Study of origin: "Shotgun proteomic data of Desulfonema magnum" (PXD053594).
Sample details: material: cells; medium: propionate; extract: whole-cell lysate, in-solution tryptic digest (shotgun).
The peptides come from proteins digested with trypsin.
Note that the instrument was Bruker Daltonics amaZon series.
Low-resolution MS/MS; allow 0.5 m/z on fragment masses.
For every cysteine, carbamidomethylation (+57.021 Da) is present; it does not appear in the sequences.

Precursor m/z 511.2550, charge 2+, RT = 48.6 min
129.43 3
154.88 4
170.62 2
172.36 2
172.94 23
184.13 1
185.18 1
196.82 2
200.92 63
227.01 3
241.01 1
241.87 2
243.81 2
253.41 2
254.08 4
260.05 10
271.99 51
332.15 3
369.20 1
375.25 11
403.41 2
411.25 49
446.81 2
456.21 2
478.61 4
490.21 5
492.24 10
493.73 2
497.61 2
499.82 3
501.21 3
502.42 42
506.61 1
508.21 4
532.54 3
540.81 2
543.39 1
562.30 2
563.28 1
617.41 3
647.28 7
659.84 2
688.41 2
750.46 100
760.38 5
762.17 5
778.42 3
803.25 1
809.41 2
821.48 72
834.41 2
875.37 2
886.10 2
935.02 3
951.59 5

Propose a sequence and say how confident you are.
{"AEAPYDDIK": "99%"}

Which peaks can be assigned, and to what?
a2 172.94
b2 200.92
b3-H2O 254.08
y2 260.05
b3 271.99
y3 375.25
y7 2+ 411.25
y4 490.21
parent-H2O 2+ 502.42
b6 647.28
y6 750.46
b7 762.17
y7 821.48
b8 875.37